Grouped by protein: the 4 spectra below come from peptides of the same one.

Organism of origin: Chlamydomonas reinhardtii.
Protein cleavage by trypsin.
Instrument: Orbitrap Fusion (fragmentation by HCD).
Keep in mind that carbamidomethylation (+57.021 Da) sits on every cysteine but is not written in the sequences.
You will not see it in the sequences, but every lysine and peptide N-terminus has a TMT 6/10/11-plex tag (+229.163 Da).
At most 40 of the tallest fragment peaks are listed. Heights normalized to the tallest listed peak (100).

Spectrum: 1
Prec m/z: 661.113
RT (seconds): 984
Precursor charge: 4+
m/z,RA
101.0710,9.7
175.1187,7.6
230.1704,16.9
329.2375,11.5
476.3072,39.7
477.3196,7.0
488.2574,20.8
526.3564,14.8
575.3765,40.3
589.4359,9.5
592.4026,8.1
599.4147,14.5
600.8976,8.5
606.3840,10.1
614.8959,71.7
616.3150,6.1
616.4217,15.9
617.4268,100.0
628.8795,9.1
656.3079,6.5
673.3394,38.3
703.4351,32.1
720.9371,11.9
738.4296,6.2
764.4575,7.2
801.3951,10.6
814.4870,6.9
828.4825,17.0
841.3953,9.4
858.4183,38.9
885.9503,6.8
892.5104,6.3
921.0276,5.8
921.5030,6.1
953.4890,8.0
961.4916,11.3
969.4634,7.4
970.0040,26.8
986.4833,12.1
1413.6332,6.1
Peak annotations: 175.1187 [y1]; 488.2574 [y4]; 616.3150 [y5]; 673.3394 [y6]; 801.3951 [y7]; 858.4183 [y8]; 986.4833 [y9]; 1413.6332 [y13]; 885.9503 [y14^2+]; 970.0040 [y16^2+]; 329.2375 [b1]; 476.3072 [b2]; 575.3765 [b3]; 703.4351 [b4]; 614.8959 [b7^2+]; 720.9371 [b9^2+]; 764.4575 [b10^2+]; 828.4825 [b11^2+]; 892.5104 [b12^2+]; 921.0276 [b13^2+]; 656.3079 [y6-NH3]; 841.3953 [y8-NH3]; 969.4634 [y9-NH3]; 961.4916 [y16-NH3^2+]; 606.3840 [b7-NH3^2+]; 526.3564 [internal PAK]; 101.0710 [imm Q]; 230.1704 [whole tag]
Match: VFVQPAKPDSQQGQGQGQQR 99%

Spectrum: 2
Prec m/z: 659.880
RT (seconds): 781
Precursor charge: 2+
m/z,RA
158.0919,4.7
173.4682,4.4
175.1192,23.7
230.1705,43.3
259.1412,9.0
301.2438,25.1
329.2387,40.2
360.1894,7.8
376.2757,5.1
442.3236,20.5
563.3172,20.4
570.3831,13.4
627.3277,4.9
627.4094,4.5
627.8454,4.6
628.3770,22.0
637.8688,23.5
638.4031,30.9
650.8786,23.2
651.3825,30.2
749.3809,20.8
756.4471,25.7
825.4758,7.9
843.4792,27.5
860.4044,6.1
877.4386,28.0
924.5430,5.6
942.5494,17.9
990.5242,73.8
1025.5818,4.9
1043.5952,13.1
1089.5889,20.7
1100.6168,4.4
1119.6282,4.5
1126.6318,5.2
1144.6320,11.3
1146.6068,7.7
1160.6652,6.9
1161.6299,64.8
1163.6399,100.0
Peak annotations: 175.1192 [y1]; 563.3172 [y5]; 749.3809 [y7]; 877.4386 [y8]; 990.5242 [y9]; 329.2387 [b1]; 442.3236 [b2]; 570.3831 [b3]; 627.4094 [b4]; 756.4471 [b5]; 843.4792 [b6]; 942.5494 [b7]; 1043.5952 [b8]; 158.0919 [y1-NH3]; 259.1412 [y2-NH3]; 360.1894 [y3-NH3]; 860.4044 [y8-NH3]; 825.4758 [b6-H2O]; 924.5430 [b7-H2O]; 1025.5818 [b8-H2O]; 1126.6318 [b9-H2O]; 301.2438 [a1]; 650.8786 [p-H2O^2+]; 230.1705 [whole tag]; 651.3825 [p-H2O^2+ isotope]
Match: VLQGESVTTR 99%

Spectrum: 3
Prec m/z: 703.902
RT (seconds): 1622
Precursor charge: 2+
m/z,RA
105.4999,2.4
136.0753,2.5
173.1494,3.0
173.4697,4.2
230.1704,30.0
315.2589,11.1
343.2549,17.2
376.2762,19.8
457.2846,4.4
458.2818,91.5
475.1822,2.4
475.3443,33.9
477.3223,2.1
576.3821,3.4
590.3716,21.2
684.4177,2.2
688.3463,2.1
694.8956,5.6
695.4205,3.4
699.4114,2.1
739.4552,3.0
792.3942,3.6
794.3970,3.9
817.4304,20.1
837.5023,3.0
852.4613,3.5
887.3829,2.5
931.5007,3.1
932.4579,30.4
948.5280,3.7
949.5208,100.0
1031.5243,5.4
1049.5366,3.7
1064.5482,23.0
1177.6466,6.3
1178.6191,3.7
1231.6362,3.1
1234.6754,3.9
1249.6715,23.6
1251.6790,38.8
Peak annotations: 376.2762 [y1]; 475.3443 [y2]; 590.3716 [y3]; 852.4613 [y5]; 949.5208 [y6]; 1064.5482 [y7]; 343.2549 [b1]; 458.2818 [b2]; 817.4304 [b5]; 932.4579 [b6]; 1031.5243 [b7]; 315.2589 [a1]; 694.8956 [p-H2O^2+]; 475.1822 [internal DPFD]; 230.1704 [whole tag]
Match: IDPFDDVK 99%

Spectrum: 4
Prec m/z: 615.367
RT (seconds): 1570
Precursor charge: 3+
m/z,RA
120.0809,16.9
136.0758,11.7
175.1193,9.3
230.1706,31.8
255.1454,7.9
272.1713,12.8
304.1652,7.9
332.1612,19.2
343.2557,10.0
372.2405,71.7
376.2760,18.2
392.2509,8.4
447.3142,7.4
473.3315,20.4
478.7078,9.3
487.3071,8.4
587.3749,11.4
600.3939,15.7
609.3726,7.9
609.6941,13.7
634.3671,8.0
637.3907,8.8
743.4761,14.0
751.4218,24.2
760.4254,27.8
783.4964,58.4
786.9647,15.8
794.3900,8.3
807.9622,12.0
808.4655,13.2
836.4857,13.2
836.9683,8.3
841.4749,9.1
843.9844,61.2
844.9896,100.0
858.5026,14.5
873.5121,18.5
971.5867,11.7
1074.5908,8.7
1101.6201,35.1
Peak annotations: 175.1193 [y1]; 272.1713 [y2]; 743.4761 [y4]; 372.2405 [y4^2+]; 858.5026 [y5]; 971.5867 [y6]; 751.4218 [y11^2+]; 343.2557 [b1]; 487.3071 [b3]; 600.3939 [b4]; 760.4254 [b5]; 873.5121 [b6]; 1101.6201 [b8]; 786.9647 [b10^2+]; 255.1454 [y2-NH3]; 841.4749 [y5-NH3]; 609.6941 [p-NH3^3+]; 230.1706 [whole tag]
Match: LGSLCIIDNKPR 99%

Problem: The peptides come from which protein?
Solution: Protein kinase domain-containing protein (CHLRE_17g739250v5, A0A2K3CRL8).

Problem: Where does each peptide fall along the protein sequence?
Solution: LGSLCIIDNKPR (198-209), VFVQPAKPDSQQGQGQGQQR (331-350), IDPFDDVK (434-441), VLQGESVTTR (631-640).

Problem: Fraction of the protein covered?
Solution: They cover 50 of 742 residues (7%).